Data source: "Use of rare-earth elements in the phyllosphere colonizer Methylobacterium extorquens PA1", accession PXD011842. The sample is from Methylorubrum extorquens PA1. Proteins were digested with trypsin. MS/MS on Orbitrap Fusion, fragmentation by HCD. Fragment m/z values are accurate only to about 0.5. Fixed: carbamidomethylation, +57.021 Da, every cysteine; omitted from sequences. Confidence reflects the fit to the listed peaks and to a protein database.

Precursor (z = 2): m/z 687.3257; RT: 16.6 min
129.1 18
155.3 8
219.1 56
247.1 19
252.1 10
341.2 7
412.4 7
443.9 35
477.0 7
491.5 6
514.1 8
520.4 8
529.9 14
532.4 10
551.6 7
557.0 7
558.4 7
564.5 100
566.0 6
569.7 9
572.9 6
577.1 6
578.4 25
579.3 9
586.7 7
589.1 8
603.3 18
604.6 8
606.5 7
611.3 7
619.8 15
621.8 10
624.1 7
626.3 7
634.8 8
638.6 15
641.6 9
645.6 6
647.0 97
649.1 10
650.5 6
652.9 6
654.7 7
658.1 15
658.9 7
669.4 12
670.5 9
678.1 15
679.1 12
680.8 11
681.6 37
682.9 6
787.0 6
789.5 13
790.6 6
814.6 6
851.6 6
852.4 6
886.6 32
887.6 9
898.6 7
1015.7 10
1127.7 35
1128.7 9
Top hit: M(+15.99)VPSESVTDQHK - possible
Neutral mass: 1372.637 Da
Marked peaks:
129.1 18 y1-H2O
155.3 8 ?
219.1 56 a2
247.1 19 b2
252.1 10 ?
341.2 7 ?
412.4 7 y3
443.9 35 ?
477.0 7 ?
491.5 6 ?
514.1 8 ?
520.4 8 ?
529.9 14 ?
532.4 10 a5
551.6 7 ?
557.0 7 ?
558.4 7 ?
564.5 100 y10^2+
566.0 6 ?
569.7 9 ?
572.9 6 ?
577.1 6 ?
578.4 25 ?
579.3 9 ?
586.7 7 ?
589.1 8 ?
603.3 18 ?
604.6 8 ?
606.5 7 ?
611.3 7 y5-NH3
619.8 15 ?
621.8 10 ?
624.1 7 ?
626.3 7 ?
634.8 8 ?
638.6 15 ?
641.6 9 ?
645.6 6 ?
647.0 97 b6
649.1 10 ?
650.5 6 ?
652.9 6 ?
654.7 7 ?
658.1 15 ?
658.9 7 ?
669.4 12 ?
670.5 9 ?
678.1 15 parent-H2O^2+
679.1 12 ?
680.8 11 ?
681.6 37 ?
682.9 6 ?
787.0 6 ?
789.5 13 ?
790.6 6 ?
814.6 6 y7
851.6 6 ?
852.4 6 ?
886.6 32 ?
887.6 9 ?
898.6 7 ?
1015.7 10 ?
1127.7 35 y10
1128.7 9 y10 13C